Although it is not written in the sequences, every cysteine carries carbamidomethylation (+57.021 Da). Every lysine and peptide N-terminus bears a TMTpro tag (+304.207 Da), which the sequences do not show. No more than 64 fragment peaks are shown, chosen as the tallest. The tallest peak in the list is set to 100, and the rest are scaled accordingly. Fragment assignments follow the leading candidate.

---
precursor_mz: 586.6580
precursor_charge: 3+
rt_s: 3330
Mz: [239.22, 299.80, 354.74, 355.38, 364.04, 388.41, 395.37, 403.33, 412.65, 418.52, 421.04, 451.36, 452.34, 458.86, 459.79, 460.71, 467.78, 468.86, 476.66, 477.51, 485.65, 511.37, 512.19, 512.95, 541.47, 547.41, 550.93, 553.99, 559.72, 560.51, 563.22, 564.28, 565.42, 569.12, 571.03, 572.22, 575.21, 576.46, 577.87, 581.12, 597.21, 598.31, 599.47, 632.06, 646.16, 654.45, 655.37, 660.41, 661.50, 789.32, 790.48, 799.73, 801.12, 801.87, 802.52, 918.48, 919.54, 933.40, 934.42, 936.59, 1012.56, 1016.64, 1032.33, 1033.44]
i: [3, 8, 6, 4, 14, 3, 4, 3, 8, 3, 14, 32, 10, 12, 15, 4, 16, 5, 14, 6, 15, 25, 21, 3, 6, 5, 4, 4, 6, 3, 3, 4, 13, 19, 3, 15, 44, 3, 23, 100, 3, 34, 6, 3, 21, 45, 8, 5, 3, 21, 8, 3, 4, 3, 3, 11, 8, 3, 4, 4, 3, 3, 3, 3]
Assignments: y1+ +K = 451.36 | y2+ +M(ox) = 598.31 | y2++ = 299.80 | y4++ +NQ = 421.04 | y5++ +E = 485.65 | b2+ +LE = 547.41 | b3+ +L = 660.41 | b4+ +E = 789.32 | b4++ = 395.37 | b5+ +E = 918.48 | b5++ = 459.79 | b8++ +NQM(ox) = 654.45 | y1+ iso1 = 452.34 | y2+ iso1 = 599.47 | b3+ iso1 = 661.50 | b4+ iso1 = 790.48 | b5+ iso1 = 919.54
Top candidate: LELEENQM(ox)K [0.99]
Modifications: oxidation on M8
Mass error: -0.3 ppm
Matched intensity: 34%
Bond coverage: 6 of 8
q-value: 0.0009
Protein: ATP-binding cassette sub-family F member 2 (ABCF2, Q9UG63)
Residues: 318-326
Residues the ladder does not order: L1-E2, N6-Q7

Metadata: The sample was obtained from Homo sapiens. Sample conditions: material: cultured cells; health: pancreatic ductal adenocarcinoma (KRAS mutant); extract: total peptides (global proteome); multiplexed conditions: SCH772984 1 uM vs vehicle (DMSO), 1 h and 24 h; fraction: 16. Proteins were digested with trypsin. The measurements used Orbitrap Fusion Lumos as the mass spectrometer and CID for fragmentation. Low-resolution MS/MS; allow 0.5 m/z on fragment masses.